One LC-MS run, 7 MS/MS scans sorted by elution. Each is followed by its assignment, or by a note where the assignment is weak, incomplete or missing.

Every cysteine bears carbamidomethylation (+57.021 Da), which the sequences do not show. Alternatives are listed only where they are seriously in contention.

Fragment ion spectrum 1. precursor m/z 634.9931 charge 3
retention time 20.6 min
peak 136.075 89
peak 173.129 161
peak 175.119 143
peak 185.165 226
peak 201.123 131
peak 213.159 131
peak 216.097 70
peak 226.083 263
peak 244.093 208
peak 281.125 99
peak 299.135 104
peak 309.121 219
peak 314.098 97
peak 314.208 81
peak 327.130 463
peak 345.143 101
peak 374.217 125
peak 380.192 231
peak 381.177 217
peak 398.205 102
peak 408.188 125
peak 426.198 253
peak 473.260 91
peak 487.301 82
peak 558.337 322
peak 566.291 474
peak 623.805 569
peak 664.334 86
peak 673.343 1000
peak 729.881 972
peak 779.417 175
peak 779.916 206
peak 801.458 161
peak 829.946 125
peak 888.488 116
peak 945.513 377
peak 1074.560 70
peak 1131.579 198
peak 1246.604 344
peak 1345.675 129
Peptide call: ENTVIVDGEGSKDAIQAR selected as M+1
Confidence in the match: near certain
Other candidates: -
Molecular formula: C78H132N24O31; Protein's organism: Anaerostipes caccae; Order not shown by the fragments: E1-N2, K12-D13, Q16-A17
Explained peaks:
673.343 y13 2+
729.881 y14 2+
623.805 y12 2+
566.291 y11 2+
327.130 b3-H2O
945.513 y9
1246.604 y12
558.337 y5
226.083 b2-H2O
426.198 b4-H2O
185.165 int. VI-CO
244.093 b2
779.916 y15 2+ isotope
1131.579 y11
779.417 y15 2+
173.129 int. TV-CO
801.458 y7
175.119 y1
213.159 int. VI
201.123 int. TV
1345.675 y13
829.946 y16 2+
374.217 y3
888.488 y8
345.143 b3
473.260 y9 2+
664.334 y13-H2O 2+
487.301 y4
314.208 int. TVI
216.097 a2
1074.560 y10

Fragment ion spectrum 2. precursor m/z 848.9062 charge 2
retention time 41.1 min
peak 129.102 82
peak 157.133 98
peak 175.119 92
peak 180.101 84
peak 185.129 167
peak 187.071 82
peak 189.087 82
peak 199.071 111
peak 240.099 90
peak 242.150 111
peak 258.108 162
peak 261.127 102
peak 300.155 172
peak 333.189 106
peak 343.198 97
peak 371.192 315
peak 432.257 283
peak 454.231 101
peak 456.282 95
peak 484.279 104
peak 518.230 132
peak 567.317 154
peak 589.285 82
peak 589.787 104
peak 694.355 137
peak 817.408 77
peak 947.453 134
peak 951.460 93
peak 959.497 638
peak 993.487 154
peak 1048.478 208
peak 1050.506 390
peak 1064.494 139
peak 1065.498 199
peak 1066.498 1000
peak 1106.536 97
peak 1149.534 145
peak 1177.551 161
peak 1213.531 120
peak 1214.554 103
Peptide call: IAGELM(ox)P(ox)CVFDVSAR
Confidence in the match: likely
Other candidates: -
Explained peaks:
1066.498 y9
371.192 b4
432.257 y4
1048.478 y9-H2O
300.155 int. GEL
185.129 b2
258.108 int. AGE
567.317 b6-CH4SO
1149.534 y10-CH4SO
694.355 y6
1213.531 y10
242.150 b3
333.189 y3
484.279 b5
261.127 int. LM(ox)
157.133 a2
343.198 a4
456.282 a5
175.119 y1
240.099 int. AGE-H2O
187.071 int. GE

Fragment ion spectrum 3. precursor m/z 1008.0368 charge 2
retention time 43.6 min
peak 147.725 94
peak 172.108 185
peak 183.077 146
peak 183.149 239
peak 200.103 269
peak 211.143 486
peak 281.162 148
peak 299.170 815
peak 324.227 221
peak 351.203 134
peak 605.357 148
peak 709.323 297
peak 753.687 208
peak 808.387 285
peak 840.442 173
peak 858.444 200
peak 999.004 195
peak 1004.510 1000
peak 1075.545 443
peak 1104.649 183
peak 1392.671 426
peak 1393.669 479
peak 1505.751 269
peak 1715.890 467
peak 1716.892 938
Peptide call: QAVPLLSTEAPVVGTGMESK selected as M+1
Confidence in the match: very likely
Other candidates: -
Molecular formula: C87H148N22O30S; Protein's organism: Anaerostipes caccae; Order not shown by the fragments: Q1-A2, P4-L5, S7-E9, P11-V12, G14-K20
Explained peaks:
1004.510 y10
1716.892 y17 isotope
299.170 b3
211.143 int. PL
1393.669 y14 isotope
1715.890 y17
1075.545 y11
1392.671 y14
709.323 y7
808.387 y8
200.103 b2
1505.751 y15
183.149 int. PL-CO
324.227 int. PLL
858.444 y17 2+
172.108 a2
281.162 b3-H2O
183.077 b2-NH3

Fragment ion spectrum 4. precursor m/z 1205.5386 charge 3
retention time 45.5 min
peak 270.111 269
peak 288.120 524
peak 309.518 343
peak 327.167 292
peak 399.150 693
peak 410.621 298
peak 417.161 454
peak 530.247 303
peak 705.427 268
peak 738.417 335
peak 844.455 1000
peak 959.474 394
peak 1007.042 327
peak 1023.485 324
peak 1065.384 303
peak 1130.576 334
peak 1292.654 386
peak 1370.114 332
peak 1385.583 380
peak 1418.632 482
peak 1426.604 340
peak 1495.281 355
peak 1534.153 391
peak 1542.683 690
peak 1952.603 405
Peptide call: ADTEITM(ox)LSLDDMDDRDETHYGLN(deam)GSPTQVQK selected as M+2
Confidence in the match: toss-up
Other candidates: -
Explained peaks:
844.455 y8
399.150 b4-H2O
288.120 b3
417.161 b4
959.474 y9
1292.654 y12
1023.485 y18 2+
530.247 b5
327.167 int. PTQ
270.111 b3-H2O

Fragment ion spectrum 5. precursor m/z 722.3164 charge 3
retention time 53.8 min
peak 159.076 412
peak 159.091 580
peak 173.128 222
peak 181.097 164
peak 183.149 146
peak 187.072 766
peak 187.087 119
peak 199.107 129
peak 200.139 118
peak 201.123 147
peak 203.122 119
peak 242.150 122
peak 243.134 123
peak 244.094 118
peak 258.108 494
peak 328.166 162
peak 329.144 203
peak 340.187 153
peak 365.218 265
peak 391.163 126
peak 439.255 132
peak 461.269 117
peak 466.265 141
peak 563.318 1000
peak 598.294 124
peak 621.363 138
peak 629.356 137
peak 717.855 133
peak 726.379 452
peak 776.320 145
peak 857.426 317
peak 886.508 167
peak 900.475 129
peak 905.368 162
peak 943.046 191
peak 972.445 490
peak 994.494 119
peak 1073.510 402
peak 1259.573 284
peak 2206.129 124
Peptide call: DAAAGENFEWTDMYPTFAK selected as M+1
Confidence in the match: near certain
Other candidates: -
Molecular formula: C98H134N22O32S; Protein's organism: Anaerostipes caccae; Order not shown by the fragments: D1-A2, G5-F8, W10-T11, F17-K19
Explained peaks:
563.318 y5
187.072 b2
159.091 imm W
258.108 b3
972.445 y8
726.379 y6
159.076 a2
857.426 y7
1259.573 y10
365.218 y3
329.144 b4
181.097 int. PT-H2O
905.368 b9
201.123 y2-NH3
776.320 b8
466.265 y4
199.107 int. PT
391.163 int. ENF
200.139 y2-H2O
244.094 int. EN

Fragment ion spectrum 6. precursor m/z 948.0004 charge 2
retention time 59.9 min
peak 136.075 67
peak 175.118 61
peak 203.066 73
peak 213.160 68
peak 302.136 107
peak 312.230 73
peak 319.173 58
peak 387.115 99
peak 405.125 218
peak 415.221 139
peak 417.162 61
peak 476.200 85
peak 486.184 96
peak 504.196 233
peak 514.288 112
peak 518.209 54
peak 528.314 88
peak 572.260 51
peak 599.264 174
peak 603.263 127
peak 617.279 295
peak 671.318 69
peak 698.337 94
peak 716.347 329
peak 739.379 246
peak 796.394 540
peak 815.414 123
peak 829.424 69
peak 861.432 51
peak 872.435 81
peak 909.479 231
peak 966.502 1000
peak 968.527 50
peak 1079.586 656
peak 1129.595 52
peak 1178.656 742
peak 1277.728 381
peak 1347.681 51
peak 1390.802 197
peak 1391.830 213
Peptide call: SDSDVLVVIGIGGSYLGSR selected as M+1
Confidence in the match: near certain
Other candidates: -
Molecular formula: C82H136N22O29; Protein's organism: Anaerostipes caccae; Order not shown by the fragments: S1-D2, S3-D4, G13-L16, G17-S18
Explained peaks:
966.502 y10
1178.656 y12
1079.586 y11
796.394 y8
1277.728 y13
716.347 b7
617.279 b6
739.379 y7
504.196 b5
909.479 y9
405.125 b4
1390.802 y14
599.264 b6-H2O
415.221 int. SDVL
815.414 b8
302.136 int. SDV
387.115 b4-H2O
486.184 b5-H2O
698.337 b7-H2O
476.200 a5
312.230 int. VLV
203.066 b2
213.160 int. VL
136.075 imm Y
175.118 y1
417.162 int. DSDV
319.173 y3

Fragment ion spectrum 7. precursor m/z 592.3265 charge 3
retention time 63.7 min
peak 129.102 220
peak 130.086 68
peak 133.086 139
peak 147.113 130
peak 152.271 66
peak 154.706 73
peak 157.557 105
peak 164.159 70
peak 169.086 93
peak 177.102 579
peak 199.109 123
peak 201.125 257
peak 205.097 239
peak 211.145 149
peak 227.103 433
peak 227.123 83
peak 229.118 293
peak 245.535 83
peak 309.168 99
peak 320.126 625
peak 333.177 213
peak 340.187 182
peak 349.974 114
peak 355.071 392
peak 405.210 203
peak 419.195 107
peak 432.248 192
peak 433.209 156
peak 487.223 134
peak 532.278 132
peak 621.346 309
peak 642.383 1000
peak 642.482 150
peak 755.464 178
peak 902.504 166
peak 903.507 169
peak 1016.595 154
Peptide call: GFDIVPEIM(ox)IPLVGEK selected as M+2
Confidence in the match: near certain
Other candidates: -
Molecular formula: C82H133N17O24S; Protein's organism: Anaerostipes caccae; Order not shown by the fragments: G1-F2, P6-I8, P11-L12, G14-E15
Explained peaks:
642.383 y6
320.126 b3
177.102 a2
227.103 int. PE
621.346 y11 2+
229.118 int. DI
201.125 int. DI-CO
205.097 b2
129.102 y1-H2O
333.177 y3
432.248 y4
340.187 int. PEI
755.464 y7
903.507 y8 isotope
902.504 y8
433.209 b4
211.145 int. IP
487.223 int. PEIM(ox)
532.278 b5
147.113 y1
199.109 int. PE-CO
130.086 y1-NH3

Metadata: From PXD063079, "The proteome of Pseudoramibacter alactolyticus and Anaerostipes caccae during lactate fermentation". Species in the dataset: Anaerostipes caccae and Pseudoramibacter alactolyticus. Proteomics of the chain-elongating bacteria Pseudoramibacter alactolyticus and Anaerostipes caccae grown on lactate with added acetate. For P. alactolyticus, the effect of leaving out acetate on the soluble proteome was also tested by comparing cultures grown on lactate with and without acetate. The sample: material: cells; time: mid-exponential phase. Cleaved with trypsin. Instrument: Q Exactive; fragmentation: HCD.